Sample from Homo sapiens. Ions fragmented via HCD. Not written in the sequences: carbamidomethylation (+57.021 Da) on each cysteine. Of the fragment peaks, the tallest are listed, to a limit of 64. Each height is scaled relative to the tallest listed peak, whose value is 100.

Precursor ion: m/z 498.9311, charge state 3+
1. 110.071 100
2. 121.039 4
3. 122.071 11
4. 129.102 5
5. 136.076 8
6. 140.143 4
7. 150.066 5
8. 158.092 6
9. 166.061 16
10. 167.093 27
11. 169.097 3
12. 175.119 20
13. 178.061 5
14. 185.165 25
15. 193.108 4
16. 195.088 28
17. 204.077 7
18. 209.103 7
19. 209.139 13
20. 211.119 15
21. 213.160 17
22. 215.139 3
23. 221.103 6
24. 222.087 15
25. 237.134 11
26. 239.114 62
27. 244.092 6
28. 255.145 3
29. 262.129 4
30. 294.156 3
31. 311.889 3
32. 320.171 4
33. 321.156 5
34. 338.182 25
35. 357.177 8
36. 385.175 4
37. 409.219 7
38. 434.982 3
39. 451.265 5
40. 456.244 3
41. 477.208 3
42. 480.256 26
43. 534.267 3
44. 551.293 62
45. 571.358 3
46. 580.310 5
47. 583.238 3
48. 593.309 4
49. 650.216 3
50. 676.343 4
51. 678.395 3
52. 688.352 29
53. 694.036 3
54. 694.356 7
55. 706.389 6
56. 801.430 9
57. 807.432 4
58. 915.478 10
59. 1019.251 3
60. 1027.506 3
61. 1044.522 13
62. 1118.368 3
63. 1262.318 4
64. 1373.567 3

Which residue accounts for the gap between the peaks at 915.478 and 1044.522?
Difference 129.044, in line with glutamate (E) (residue mass 129.043).

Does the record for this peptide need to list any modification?
No, none.

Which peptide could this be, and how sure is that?
THVIENLHAAAYR (99%)

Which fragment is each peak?
110.071 [immonium H], 551.293 [y5], 239.114 [b2], 688.352 [y6], 480.256 [y4], 338.182 [b3], 185.165 [int(VI-CO)], 175.119 [y1], 213.160 [int(VI)], 211.119 [a2], 1044.522 [y9], 209.139 [int(HV-CO)], 237.134 [int(HV)], 915.478 [y8], 801.430 [y7], 357.177 [int(IEN)], 136.076 [immonium Y], 209.103 [int(HA)], 409.219 [y3], 694.356 [b6], 221.103 [b2-H2O], 244.092 [int(EN)], 158.092 [y1-NH3], 321.156 [y2-NH3], 451.265 [b4], 580.310 [b5], 807.432 [b7], 320.171 [b3-H2O], 676.343 [b6-H2O], 456.244 [int(VIEN)], 534.267 [y5-NH3]

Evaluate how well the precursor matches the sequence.
The theoretical m/z is 498.9319, which gives an error of -1.6 ppm.

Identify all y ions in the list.
y1, y3, y4, y5, y6, y7, y8 and y9.